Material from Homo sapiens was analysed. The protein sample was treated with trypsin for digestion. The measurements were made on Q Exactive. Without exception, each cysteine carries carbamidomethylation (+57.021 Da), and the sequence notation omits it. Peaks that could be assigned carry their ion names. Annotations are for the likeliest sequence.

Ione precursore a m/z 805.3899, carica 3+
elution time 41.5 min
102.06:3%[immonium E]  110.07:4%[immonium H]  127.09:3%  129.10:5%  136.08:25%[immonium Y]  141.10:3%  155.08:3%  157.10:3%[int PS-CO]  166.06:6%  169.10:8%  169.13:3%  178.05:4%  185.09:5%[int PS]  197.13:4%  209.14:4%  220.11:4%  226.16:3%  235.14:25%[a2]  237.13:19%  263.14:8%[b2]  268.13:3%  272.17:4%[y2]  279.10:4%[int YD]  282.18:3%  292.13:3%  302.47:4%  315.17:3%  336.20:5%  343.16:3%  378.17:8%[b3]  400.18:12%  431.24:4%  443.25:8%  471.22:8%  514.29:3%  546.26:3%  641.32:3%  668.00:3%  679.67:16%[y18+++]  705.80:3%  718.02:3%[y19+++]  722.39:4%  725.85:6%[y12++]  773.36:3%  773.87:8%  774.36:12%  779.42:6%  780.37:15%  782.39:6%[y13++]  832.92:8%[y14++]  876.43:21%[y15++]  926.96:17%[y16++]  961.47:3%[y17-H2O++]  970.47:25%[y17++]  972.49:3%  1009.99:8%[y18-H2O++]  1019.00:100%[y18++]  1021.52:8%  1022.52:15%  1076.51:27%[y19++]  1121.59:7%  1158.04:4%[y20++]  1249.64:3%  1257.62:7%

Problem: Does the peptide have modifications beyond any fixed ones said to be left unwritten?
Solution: No modification to report.

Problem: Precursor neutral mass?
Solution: From (m/z − 1.00728) × 3 we get 2413.148 Da.

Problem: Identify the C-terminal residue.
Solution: Arginine (R).

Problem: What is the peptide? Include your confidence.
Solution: VYDPSTSTLNVRWDHAEGNPR (confidence 99%)